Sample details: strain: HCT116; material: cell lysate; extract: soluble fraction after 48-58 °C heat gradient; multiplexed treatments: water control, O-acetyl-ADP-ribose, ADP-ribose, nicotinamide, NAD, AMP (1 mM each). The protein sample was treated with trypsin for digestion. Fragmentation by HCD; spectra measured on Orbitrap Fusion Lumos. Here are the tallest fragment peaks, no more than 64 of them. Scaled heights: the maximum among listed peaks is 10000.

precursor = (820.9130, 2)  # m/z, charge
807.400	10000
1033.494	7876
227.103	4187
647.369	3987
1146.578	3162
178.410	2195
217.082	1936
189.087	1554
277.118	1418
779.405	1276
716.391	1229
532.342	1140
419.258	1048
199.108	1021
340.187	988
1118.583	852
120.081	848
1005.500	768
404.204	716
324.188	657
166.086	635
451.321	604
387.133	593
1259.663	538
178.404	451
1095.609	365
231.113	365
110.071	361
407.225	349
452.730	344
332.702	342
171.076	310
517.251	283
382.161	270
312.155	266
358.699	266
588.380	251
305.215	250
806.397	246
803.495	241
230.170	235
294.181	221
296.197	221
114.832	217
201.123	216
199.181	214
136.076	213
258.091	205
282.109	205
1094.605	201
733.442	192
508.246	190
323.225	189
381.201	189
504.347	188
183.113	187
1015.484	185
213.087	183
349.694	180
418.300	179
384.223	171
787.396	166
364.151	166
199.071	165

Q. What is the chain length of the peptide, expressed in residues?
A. Residues: 11.

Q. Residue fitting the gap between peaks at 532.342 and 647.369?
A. Measured gap 115.027 versus residue mass 115.027: a match to aspartate (D).

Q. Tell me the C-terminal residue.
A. Phenylalanine, i.e. F.

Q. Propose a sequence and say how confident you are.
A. [TMTpro]-NLDC[Carbamidomethyl]PELISEF, almost certain, 99%

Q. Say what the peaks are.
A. {"immonium F": 120.08, "y1": 166.09, "int. IS-H2O": 183.11, "int. SE-CO": 189.09, "int. SE-H2O": 199.07, "int. PE-CO": 199.11, "int. IS": 201.12, "int. SE": 217.08, "int. PE": 227.10, "int. C[Carbamidomethyl]P": 258.09, "y2-H2O": 277.12, "whole tag": 305.22, "int. PEL": 340.19, "y3-H2O": 364.15, "y3": 382.16, "int. C[Carbamidomethyl]PE": 387.13, "b1": 419.26, "a2": 504.35, "b2": 532.34, "b3": 647.37, "a4": 779.41, "b4": 807.40, "a6": 1005.50, "b6-H2O": 1015.48, "b6": 1033.49, "a7": 1118.58, "b7": 1146.58, "b8": 1259.66}

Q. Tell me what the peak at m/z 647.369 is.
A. m/z 647.369 is due to b3, that is, the first 3 residues (NLD), charge 1+.

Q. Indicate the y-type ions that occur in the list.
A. y1 and y3.

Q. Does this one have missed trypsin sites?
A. No, none.

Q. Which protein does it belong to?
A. Chromobox protein homolog 5 (CBX5, P45973), residues 56 to 66.